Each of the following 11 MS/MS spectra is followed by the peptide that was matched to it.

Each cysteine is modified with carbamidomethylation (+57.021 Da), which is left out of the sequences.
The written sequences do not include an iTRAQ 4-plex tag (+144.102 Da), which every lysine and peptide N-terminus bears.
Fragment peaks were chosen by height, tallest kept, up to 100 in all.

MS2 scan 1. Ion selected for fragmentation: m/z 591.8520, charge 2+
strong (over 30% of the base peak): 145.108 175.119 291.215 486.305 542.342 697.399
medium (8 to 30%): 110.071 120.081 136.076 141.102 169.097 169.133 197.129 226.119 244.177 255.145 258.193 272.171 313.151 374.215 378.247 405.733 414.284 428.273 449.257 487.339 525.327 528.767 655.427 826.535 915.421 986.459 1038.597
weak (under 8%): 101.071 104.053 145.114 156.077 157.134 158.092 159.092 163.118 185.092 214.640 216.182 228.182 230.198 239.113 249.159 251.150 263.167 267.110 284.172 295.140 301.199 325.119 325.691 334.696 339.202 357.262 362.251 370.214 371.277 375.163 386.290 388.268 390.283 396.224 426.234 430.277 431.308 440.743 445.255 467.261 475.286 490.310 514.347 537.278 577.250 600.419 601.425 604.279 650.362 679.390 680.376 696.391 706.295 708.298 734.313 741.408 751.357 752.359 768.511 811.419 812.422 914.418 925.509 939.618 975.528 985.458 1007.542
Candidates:
1) LLDPSQIPR [almost certain, 98%]
Calculated mass: 1181.6890 Da
Explained intensity: 31%
Source protein: Dolichyl pyrophosphate Glc1Man9GlcNAc2 alpha-1,3-glucosyltransferase (Alg8, Q6P8H8)
Taxon: Mus musculus
Observed mass: 1181.689 Da
Peak assignments:
- y1, 175.119
- y2, 272.171
- y6, 697.399
- y7, 812.422
- y8, 925.509
- b1, 258.193
- b2, 371.277
- b3, 486.305
- y1-NH3, 158.092
- y2-NH3, 255.145
- y6-H2O, 679.390
- y6-NH3, 680.376
- a1, 230.198
- internal PSQ-H2O, 295.140
- internal PSQ, 313.151
- internal QIP, 339.202
- internal PSQI, 426.234
- imm. Q, 101.071
- intact tag, 145.108

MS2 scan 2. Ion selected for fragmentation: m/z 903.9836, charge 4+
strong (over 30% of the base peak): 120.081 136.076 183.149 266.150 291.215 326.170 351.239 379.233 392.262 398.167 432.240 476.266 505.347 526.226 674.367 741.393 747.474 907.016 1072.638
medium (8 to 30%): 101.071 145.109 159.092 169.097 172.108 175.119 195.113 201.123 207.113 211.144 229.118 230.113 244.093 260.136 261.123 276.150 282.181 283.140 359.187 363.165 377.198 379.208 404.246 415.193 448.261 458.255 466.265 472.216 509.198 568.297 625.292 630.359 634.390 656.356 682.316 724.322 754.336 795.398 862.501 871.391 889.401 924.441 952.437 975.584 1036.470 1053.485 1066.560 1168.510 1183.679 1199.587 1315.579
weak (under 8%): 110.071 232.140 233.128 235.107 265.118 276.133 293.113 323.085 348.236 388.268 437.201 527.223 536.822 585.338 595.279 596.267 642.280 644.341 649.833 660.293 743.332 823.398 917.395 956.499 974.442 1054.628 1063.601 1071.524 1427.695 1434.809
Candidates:
1) MTVPTPGQDQVEYPIPPAISFQPLDLELTK [almost certain, 99%]
Calculated mass: 3611.9041 Da
Explained intensity: 70%
Source protein: Leucine rich repeat containing 37A (Lrrc37a, B1AWG4)
Taxon: Mus musculus
Observed mass: 3611.905 Da
Peak assignments:
- y1, 291.215
- y2, 392.262
- y3, 505.347
- y4, 634.390
- y5, 747.474
- y6, 862.501
- y7, 975.584
- y8, 1072.638
- y8(2+), 536.822
- y11, 1434.809
- y15(2+), 907.016
- b1, 276.150
- b2, 377.198
- b3, 476.266
- b5, 674.367
- b8, 956.499
- b9, 1071.524
- b10, 1199.587
- b12, 1427.695
- y8-H2O, 1054.628
- y9-NH3, 1183.679
- b2-H2O, 359.187
- b3-H2O, 458.255
- b5-H2O, 656.356
- internal PA, 169.097
- internal PI-CO, 183.149
- internal PP, 195.113
- internal TV, 201.123
- internal SF-CO, 207.113
- internal PI, 211.144
- internal VE, 229.118
- internal YP-CO, 233.128
- internal SF, 235.107
- internal QD, 244.093
- internal YP, 261.123
- internal EY-CO, 265.118
- internal PPA, 266.150
- internal FQ, 276.133
- internal PAI, 282.181
- internal PGQ, 283.140
- internal EY, 293.113
- internal PLD, 326.170
- internal SFQ, 363.165
- internal IPPA, 379.233
- internal PGQD, 398.167
- internal PPAIS, 466.265
- internal PGQDQ, 526.226
- internal PLDLE, 568.297
- internal PTPGQD, 596.267
- internal PGQDQV, 625.292
- internal PAISFQ, 644.341
- imm. Q, 101.071
- imm. F, 120.081
- imm. Y, 136.076
- intact tag, 145.109

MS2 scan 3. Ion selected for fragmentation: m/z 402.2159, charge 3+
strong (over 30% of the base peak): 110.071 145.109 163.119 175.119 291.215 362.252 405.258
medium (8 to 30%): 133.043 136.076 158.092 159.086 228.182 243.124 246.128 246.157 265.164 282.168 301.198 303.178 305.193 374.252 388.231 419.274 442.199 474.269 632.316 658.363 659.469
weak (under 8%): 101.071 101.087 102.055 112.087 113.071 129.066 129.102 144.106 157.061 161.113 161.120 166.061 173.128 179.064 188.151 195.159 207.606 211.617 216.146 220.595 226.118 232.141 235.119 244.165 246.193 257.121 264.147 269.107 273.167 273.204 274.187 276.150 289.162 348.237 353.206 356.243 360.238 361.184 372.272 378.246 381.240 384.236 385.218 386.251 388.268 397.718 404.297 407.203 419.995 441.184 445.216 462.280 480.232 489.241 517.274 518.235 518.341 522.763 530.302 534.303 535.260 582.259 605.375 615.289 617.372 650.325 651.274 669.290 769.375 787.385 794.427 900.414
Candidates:
1) HACSSINK [almost certain, 99%]
Calculated mass: 1203.6274 Da
Explained intensity: 32%
Source protein: Exportin-5 (Xpo5, Q924C1)
Taxon: Mus musculus
Observed mass: 1203.626 Da
Peak assignments:
- y1, 291.215
- y2, 405.258
- y3, 518.341
- y4, 605.375
- b1, 282.168
- b2, 353.206
- b3(2+), 257.121
- y1-H2O, 273.204
- y1-NH3, 274.187
- y2-NH3, 388.231
- b4-H2O, 582.259
- b5-H2O, 669.290
- imm. H, 110.071
- imm. C(cam), 133.043
- intact tag, 145.109

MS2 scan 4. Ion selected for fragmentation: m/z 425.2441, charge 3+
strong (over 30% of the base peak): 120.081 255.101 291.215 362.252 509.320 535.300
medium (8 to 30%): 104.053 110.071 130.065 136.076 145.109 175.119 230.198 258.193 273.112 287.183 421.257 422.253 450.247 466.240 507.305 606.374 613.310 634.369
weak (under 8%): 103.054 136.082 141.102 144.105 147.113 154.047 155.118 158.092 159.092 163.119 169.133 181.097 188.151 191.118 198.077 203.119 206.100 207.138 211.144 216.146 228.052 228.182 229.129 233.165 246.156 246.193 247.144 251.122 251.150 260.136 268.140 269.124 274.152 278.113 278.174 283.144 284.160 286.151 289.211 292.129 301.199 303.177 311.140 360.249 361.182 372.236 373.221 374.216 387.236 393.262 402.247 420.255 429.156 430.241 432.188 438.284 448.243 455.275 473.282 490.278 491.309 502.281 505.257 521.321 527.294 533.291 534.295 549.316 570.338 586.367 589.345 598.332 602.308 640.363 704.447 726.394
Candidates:
1) LYNVMFAK [almost certain, 99%]
Calculated mass: 1272.7144 Da
Explained intensity: 60%
Source protein: A-kinase anchor protein 3 (Akap3, O88987)
Taxon: Mus musculus
Observed mass: 1272.710 Da
Peak assignments:
- y1, 291.215
- y2, 362.252
- y3, 509.320
- y4, 640.363
- b1, 258.193
- b2, 421.257
- b3, 535.300
- b4, 634.369
- y3-H2O, 491.309
- a1, 230.198
- a2, 393.262
- a3, 507.305
- a4, 606.374
- internal YN, 278.113
- imm. M, 104.053
- imm. F, 120.081
- imm. Y, 136.076
- intact tag, 145.109

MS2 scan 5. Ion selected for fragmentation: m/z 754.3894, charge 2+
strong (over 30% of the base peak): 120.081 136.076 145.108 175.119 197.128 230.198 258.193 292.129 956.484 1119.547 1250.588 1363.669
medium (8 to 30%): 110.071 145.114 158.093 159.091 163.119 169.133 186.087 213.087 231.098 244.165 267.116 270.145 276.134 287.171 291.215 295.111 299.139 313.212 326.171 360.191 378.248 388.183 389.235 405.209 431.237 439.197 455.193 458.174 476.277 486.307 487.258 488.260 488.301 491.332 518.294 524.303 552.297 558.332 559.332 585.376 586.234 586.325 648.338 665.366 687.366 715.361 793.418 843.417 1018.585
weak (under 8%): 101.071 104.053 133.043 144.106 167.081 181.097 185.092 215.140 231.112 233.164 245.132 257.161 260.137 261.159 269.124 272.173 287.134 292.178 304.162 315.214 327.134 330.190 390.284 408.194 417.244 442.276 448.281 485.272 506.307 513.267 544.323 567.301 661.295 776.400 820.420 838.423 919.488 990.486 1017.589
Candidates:
1) IMYYQFITER [almost certain, 99%]
Calculated mass: 1506.7663 Da
Explained intensity: 62%
Source protein: Cilia- and flagella-associated protein 54 (Cfap54, Q8C6S9)
Taxon: Mus musculus
Observed mass: 1506.764 Da
Peak assignments:
- y1, 175.119
- y2, 304.162
- y3, 405.209
- y4, 518.294
- y5, 665.366
- y6, 793.418
- y7, 956.484
- y8, 1119.547
- y9, 1250.588
- b1, 258.193
- b2, 389.235
- b3, 552.297
- b4, 715.361
- b5, 843.417
- b6, 990.486
- y1-NH3, 158.093
- y2-NH3, 287.134
- y3-NH3, 388.183
- y5-NH3, 648.338
- y6-NH3, 776.400
- a1, 230.198
- a3, 524.303
- a4, 687.366
- internal IT-H2O, 197.128
- internal TE-H2O, 213.087
- internal IT, 215.140
- internal TE, 231.098
- internal FI-CO, 233.164
- internal FI, 261.159
- internal MY-CO, 267.116
- internal QF, 276.134
- internal YQ, 292.129
- internal MY, 295.111
- internal YY-CO, 299.139
- internal YY, 327.134
- internal YQF, 439.197
- internal YYQ, 455.193
- internal MYY, 458.174
- internal MYYQ, 586.234
- imm. Q, 101.071
- imm. M, 104.053
- imm. F, 120.081
- imm. Y, 136.076
- intact tag, 145.108

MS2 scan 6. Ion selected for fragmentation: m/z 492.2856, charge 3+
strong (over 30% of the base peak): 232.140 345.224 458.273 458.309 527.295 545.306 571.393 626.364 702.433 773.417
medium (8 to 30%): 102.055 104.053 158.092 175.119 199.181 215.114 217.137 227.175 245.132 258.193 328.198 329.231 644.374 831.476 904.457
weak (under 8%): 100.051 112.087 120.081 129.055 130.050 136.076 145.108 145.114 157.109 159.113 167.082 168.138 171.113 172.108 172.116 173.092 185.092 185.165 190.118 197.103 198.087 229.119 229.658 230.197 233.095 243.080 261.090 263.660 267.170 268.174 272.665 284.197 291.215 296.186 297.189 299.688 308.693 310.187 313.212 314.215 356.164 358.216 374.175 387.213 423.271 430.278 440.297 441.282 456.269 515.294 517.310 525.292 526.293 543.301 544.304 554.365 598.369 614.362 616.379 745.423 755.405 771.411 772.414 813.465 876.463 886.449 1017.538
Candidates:
1) IAESVEMLILGR [almost certain, 99%]
Calculated mass: 1473.8347 Da
Explained intensity: 91%
Source protein: Solute carrier family 2, facilitated glucose transporter member 3 (Slc2a3, P32037)
Taxon: Mus musculus
Observed mass: 1473.835 Da
Peak assignments:
- y1, 175.119
- y2, 232.140
- y3, 345.224
- y4, 458.309
- y4(2+), 229.658
- y5, 571.393
- y6, 702.433
- y7, 831.476
- b1, 258.193
- b2, 329.231
- b3, 458.273
- b4, 545.306
- b5, 644.374
- b6, 773.417
- b7, 904.457
- b8, 1017.538
- y1-H2O, 157.109
- y1-NH3, 158.092
- y2-NH3, 215.114
- y3-NH3, 328.198
- y4-H2O, 440.297
- y4-NH3, 441.282
- y5-NH3, 554.365
- y7-H2O, 813.465
- b4-H2O, 527.295
- b5-H2O, 626.364
- b6-H2O, 755.405
- b7-H2O, 886.449
- a1, 230.197
- a3, 430.278
- a4, 517.310
- a5, 616.379
- a6, 745.423
- a7, 876.463
- internal LG, 171.113
- internal LI-CO, 199.181
- internal ML-CO, 217.137
- internal LI, 227.175
- internal VE, 229.119
- internal EM-CO, 233.095
- internal EM-H2O, 243.080
- internal ML, 245.132
- internal EM, 261.090
- internal ILG, 284.197
- internal EML-H2O, 356.164
- internal MLI, 358.216
- internal EML, 374.175
- imm. E, 102.055
- imm. M, 104.053
- imm. R-NH3, 112.087
- intact tag, 145.108

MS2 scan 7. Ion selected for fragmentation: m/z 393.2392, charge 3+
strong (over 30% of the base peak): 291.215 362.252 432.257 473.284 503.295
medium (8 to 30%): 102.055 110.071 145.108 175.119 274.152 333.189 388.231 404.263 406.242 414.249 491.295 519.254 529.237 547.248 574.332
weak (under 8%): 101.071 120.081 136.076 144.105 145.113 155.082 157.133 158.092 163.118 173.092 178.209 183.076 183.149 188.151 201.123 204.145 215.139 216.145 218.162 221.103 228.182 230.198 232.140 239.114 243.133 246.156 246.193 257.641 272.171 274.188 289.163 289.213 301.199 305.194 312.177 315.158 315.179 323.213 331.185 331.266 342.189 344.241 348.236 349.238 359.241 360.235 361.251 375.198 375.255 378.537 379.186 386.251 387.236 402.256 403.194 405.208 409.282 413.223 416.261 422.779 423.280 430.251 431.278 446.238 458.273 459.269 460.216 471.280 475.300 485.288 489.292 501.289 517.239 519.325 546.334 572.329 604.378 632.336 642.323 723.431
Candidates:
1) STVAALEAK [almost certain, 99%]
Calculated mass: 1176.6958 Da
Explained intensity: 63%
Source protein: Myosin-11 (Myh11, O08638)
Taxon: Mus musculus
Observed mass: 1176.696 Da
Peak assignments:
- y1, 291.215
- y2, 362.252
- y3, 491.295
- y4, 604.378
- b1, 232.140
- b2, 333.189
- b3, 432.257
- b4, 503.295
- b5, 574.332
- y1-NH3, 274.188
- y2-H2O, 344.241
- y3-H2O, 473.284
- b2-H2O, 315.179
- b3-H2O, 414.249
- b4-H2O, 485.288
- a1, 204.145
- a2, 305.194
- a3, 404.263
- a4, 475.300
- a5, 546.334
- p-H2O(3+), 387.236
- internal TV, 201.123
- internal LE-CO, 215.139
- internal LE, 243.133
- imm. E, 102.055
- intact tag, 145.108
- internal LE-CO M+1, 216.145

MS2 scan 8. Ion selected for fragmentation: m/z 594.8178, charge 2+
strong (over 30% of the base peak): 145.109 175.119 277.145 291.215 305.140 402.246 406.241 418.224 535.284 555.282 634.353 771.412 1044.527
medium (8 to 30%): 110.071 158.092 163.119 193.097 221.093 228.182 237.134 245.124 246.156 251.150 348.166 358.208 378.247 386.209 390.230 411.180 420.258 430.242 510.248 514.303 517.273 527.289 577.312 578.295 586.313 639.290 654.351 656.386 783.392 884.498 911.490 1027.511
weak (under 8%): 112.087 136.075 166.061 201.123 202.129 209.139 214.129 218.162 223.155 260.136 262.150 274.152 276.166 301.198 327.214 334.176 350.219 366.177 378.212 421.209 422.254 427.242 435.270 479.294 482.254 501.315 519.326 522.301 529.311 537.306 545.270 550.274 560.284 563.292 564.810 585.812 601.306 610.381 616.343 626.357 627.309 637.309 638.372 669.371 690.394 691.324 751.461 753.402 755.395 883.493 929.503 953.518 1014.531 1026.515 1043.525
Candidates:
1) CIHVEKD [almost certain, 98%]
Calculated mass: 1187.6212 Da
Explained intensity: 57%
Source protein: KUNITZ5 (Spint5, Q32ZM2)
Taxon: Mus musculus
Observed mass: 1187.621 Da
Peak assignments:
- y2, 406.241
- y3, 535.284
- y4, 634.353
- y5, 771.412
- y5(2+), 386.209
- y6, 884.498
- b1, 305.140
- b2, 418.224
- b3, 555.282
- b4, 654.351
- b5, 783.392
- y3-H2O, 517.273
- y4-H2O, 616.343
- y5-H2O, 753.402
- a1, 277.145
- a2, 390.230
- a3, 527.289
- a4, 626.357
- a5, 755.395
- p-H2O(2+), 585.812
- internal HV-CO, 209.139
- internal IH-CO, 223.155
- internal HV, 237.134
- internal IH, 251.150
- internal HVE-H2O, 348.166
- internal IHV, 350.219
- internal HVE, 366.177
- internal EK, 402.246
- internal VEK, 501.315
- internal HVEK, 638.372
- imm. H, 110.071
- intact tag, 145.109

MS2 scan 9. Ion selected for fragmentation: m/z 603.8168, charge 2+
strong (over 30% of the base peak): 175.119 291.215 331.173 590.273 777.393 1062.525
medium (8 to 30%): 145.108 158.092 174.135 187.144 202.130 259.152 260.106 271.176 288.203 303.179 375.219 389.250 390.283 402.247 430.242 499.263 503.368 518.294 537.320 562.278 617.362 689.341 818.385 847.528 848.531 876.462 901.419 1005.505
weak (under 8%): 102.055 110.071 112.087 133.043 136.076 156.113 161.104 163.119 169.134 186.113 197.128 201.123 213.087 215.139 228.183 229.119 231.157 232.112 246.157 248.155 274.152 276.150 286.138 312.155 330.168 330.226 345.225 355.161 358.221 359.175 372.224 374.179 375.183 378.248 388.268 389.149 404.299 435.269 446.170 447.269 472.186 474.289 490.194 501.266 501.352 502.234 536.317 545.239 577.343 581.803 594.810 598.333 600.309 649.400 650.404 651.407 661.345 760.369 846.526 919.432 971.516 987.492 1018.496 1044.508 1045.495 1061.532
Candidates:
1) GEVCVETIR [almost certain, 99%]
Calculated mass: 1205.6196 Da
Explained intensity: 56%
Source protein: EF-hand domain-containing family member B (Efhb, Q8CDU5)
Taxon: Mus musculus
Observed mass: 1205.619 Da
Peak assignments:
- y1, 175.119
- y2, 288.203
- y3, 389.250
- y4, 518.294
- y5, 617.362
- y6, 777.393
- y7, 876.462
- y8, 1005.505
- b1, 202.130
- b2, 331.173
- b3, 430.242
- b4, 590.273
- b5, 689.341
- b6, 818.385
- b7, 919.432
- y1-NH3, 158.092
- y2-NH3, 271.176
- y3-NH3, 372.224
- y4-NH3, 501.266
- y6-NH3, 760.369
- y8-H2O, 987.492
- b7-H2O, 901.419
- a1, 174.135
- a2, 303.179
- a3, 402.247
- a4, 562.278
- a5, 661.345
- p-H2O(2+), 594.810
- internal TI-CO, 187.144
- internal TI-H2O, 197.128
- internal EV-CO, 201.123
- internal TI, 215.139
- internal EV, 229.119
- internal VC-CO, 232.112
- internal VC, 260.106
- internal VET-H2O, 312.155
- internal VET, 330.168
- internal VCV, 359.175
- internal EVC, 389.149
- internal CVET, 490.194
- imm. E, 102.055
- imm. R-NH3, 112.087
- imm. C(cam), 133.043
- intact tag, 145.108

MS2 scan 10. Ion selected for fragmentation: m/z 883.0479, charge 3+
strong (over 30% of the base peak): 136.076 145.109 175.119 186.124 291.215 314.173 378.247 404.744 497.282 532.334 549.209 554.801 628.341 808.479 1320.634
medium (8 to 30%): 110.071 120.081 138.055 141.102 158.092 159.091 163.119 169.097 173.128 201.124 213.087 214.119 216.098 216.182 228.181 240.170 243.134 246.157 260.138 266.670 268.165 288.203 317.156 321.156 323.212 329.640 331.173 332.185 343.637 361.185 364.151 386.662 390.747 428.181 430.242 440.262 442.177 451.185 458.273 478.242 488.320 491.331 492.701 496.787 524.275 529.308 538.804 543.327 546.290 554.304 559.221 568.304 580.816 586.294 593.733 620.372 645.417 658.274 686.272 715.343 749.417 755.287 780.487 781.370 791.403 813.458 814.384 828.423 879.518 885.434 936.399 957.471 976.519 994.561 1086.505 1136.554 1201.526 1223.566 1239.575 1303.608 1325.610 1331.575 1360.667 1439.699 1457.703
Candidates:
1) ECDHSQTDSLEDEEIETFYR [almost certain, 99%]
Calculated mass: 2646.1150 Da
Explained intensity: 29%
Source protein: 1-phosphatidylinositol 4,5-bisphosphate phosphodiesterase delta-1 (Plcd1, Q8R3B1)
Taxon: Mus musculus
Observed mass: 2646.122 Da
Peak assignments:
- y1, 175.119
- y4, 586.294
- y5, 715.343
- y6, 828.423
- y7, 957.471
- y8, 1086.505
- y9, 1201.526
- b3, 549.209
- b4, 686.272
- b4(2+), 343.637
- b6(2+), 451.185
- b8(2+), 559.221
- y1-NH3, 158.092
- y2-NH3, 321.156
- b5-H2O, 755.287
- b6-H2O(2+), 442.177
- b7-H2O(2+), 492.701
- b9-H2O(2+), 593.733
- a1, 246.157
- a4, 658.274
- imm. H, 110.071
- imm. F, 120.081
- imm. Y, 136.076
- intact tag, 145.109

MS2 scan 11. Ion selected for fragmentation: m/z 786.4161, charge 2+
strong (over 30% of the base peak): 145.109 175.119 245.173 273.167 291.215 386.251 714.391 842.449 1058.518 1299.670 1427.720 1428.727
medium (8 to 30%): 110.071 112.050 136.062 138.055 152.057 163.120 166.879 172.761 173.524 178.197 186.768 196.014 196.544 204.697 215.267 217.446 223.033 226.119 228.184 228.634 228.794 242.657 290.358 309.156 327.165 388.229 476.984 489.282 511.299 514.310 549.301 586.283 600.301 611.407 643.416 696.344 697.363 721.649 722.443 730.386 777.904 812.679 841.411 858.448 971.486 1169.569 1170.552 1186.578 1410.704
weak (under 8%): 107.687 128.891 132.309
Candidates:
1) QLQSEQPQTAAAR [almost certain, 99%]
Calculated mass: 1570.8185 Da
Explained intensity: 59%
Source protein: V-type proton ATPase subunit H (Atp6v1h, Q8BVE3)
Taxon: Mus musculus
Observed mass: 1570.818 Da
Peak assignments:
- y1, 175.119
- y4, 388.229
- y5, 489.282
- y7, 714.391
- y8, 842.449
- y9, 971.486
- y10, 1058.518
- y11, 1186.578
- y12, 1299.670
- b1, 273.167
- b2, 386.251
- b3, 514.310
- b5, 730.386
- b6, 858.448
- y6-NH3, 600.301
- y7-NH3, 697.363
- y11-NH3, 1169.569
- b6-NH3, 841.411
- a1, 245.173
- p-NH3(2+), 777.904
- internal QP, 226.119
- internal PQT-H2O, 309.156
- internal PQT, 327.165
- intact tag, 145.109

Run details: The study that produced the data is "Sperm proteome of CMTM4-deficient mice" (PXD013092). Species: Mus musculus. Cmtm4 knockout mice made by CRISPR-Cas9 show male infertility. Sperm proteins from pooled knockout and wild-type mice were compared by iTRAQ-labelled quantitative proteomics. Sample details: material: sperm; itraq mix: Cmtm4 knockout and wild type. Peptides were generated by digestion with trypsin. These spectra were measured on Q Exactive.